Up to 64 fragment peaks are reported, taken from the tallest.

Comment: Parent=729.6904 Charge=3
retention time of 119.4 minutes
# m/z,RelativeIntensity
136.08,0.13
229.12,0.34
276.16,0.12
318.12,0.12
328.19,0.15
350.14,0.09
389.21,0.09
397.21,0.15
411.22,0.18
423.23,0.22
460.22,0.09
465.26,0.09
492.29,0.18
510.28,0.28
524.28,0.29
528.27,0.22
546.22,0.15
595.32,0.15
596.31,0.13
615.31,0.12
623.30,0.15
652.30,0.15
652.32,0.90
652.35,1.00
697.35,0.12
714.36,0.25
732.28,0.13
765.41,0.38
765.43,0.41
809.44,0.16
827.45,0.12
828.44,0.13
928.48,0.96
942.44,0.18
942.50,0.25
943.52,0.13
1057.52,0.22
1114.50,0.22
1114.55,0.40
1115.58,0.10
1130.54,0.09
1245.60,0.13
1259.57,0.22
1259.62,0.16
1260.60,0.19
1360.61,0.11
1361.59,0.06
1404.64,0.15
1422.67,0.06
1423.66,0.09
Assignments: y2 (276.16) | y3 (423.23) | y4 (524.28) | y5 (595.32) | y6 (652.32) | y7 (765.41) | y8 (928.48) | y9 (1057.52) | y10 (1114.55) | y11 (1245.60) | y11(2+) (623.30) | y12 (1360.61) | b7 (714.36) | b8 (827.45) | b11 (1130.54) | b12 (1259.57) | b13 (1422.67) | b4-H2O (397.21) | b8-H2O (809.44) | b13-H2O (1404.64)
Peptide call: VEVSIGEIDMGEYLGATFEK
P(correct): 99%
PTMs: none; Calculated monoisotopic mass: 2186.0453 Da; Error: +1.9 ppm; From protein: Synaptotagmin-2 (D915_002984, A0A2H1CLA5); Residues: 194-213; Precursor neutral mass: 2186.049 Da

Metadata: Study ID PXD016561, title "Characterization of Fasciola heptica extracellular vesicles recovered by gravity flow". Taxon: Fasciola hepatica. Proteolysis was carried out with trypsin.